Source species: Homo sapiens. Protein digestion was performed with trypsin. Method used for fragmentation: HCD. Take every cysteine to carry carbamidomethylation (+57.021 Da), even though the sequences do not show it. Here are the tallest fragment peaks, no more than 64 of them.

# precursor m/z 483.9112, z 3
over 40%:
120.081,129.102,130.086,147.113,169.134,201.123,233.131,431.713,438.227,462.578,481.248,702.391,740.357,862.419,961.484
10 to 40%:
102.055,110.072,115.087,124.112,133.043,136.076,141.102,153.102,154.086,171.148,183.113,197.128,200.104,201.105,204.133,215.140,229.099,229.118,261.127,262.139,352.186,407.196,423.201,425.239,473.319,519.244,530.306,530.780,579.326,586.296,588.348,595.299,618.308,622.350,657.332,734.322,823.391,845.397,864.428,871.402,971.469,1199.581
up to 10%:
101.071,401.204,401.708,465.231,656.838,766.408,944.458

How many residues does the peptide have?
A total of 12 residues.

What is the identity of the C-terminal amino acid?
Residue: lysine (K).

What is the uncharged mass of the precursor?
It is 1448.712 Da, since (m/z − 1.00728) × 3 gives that value.

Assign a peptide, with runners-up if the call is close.
M[+15.9949]IEVVCNDRLGK
ID confidence: very high

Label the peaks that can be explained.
{"102.06": "E immonium", "129.10": "y1-H2O", "130.09": "y1-NH3", "133.04": "C(cam) immonium", "147.11": "y1", "197.13": "b2-CH4SO", "204.13": "y2", "233.13": "a2", "261.13": "b2", "423.20": "y7-NH3++", "425.24": "b4-CH4SO", "431.71": "y7++", "462.58": "prec-CH4SO+++", "473.32": "y4", "481.25": "y8++", "530.78": "y9++", "586.30": "y10-H2O++", "588.35": "y5", "595.30": "y10++", "702.39": "y6", "845.40": "y7-NH3", "862.42": "y7", "944.46": "y8-NH3", "961.48": "y8"}

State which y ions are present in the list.
y1, y2, y4, y5, y6, y7, y8, y9 and y10.

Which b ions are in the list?
b2.

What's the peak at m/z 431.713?
The ion y7++ accounts for m/z 431.713: the last 7 residues (CNDRLGK), charge 2+.